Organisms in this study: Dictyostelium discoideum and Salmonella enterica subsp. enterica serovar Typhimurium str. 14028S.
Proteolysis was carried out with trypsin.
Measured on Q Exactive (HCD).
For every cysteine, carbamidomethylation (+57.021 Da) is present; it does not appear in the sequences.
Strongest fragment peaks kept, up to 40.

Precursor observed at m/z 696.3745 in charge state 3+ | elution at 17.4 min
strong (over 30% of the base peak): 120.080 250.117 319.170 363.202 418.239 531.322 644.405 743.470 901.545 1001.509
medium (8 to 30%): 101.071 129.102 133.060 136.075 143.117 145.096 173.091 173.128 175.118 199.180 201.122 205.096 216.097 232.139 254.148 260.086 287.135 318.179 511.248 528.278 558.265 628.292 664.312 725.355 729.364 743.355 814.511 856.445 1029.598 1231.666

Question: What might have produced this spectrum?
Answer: ISAANASQISDGASAVLLVSGR [confident]

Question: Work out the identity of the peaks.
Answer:
101.071: Imm-Q
173.128: a2
175.118: y1
201.122: b2
216.097: internal-SQ
232.139: y2
254.148: b3-H2O
260.086: internal-SDG
287.135: internal-ASQ
319.170: y3
418.239: y4
511.248: b6-NH3
528.278: b6
531.322: y5
644.405: y6
725.355: b8-H2O
743.470: y7
814.511: y8
856.445: b9
901.545: y9
1029.598: y11
1231.666: y13

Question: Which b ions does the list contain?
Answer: b2, b6 and b9.

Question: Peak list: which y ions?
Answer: y1, y2, y3, y4, y5, y6, y7, y8, y9, y11 and y13.

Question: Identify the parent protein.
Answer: Acetyl-CoA C-acyltransferase (DDB_G0269588, Q55DN6, Dictyostelium discoideum), residues 235 to 256.